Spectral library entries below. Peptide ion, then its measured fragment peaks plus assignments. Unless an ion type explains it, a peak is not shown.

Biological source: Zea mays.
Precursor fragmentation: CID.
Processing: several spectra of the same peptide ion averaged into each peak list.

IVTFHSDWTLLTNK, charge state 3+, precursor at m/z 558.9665
362.196 Th / 16 y3+
386.174 Th / 13 internal TFH
473.210 Th / 5 internal TFHS
475.279 Th / 21 y4+
588.362 Th / 23 y5+
598.796 Th / 5 y10-H2O++
607.802 Th / 30 y10++
681.335 Th / 14 y11++
689.409 Th / 18 y6+
722.854 Th / 13 y12-H2O++
731.858 Th / 100 y12++
772.384 Th / 14 y13-H2O++
781.392 Th / 62 y13++
800.381 Th / 8 b7+
875.488 Th / 9 y7+
958.451 Th / 5 a8+
986.455 Th / 6 b8+
990.510 Th / 6 y8+
1069.497 Th / 6 b9-H2O+
1077.542 Th / 15 y9+
1087.506 Th / 7 b9+
1214.591 Th / 6 y10+
Confidence: 99%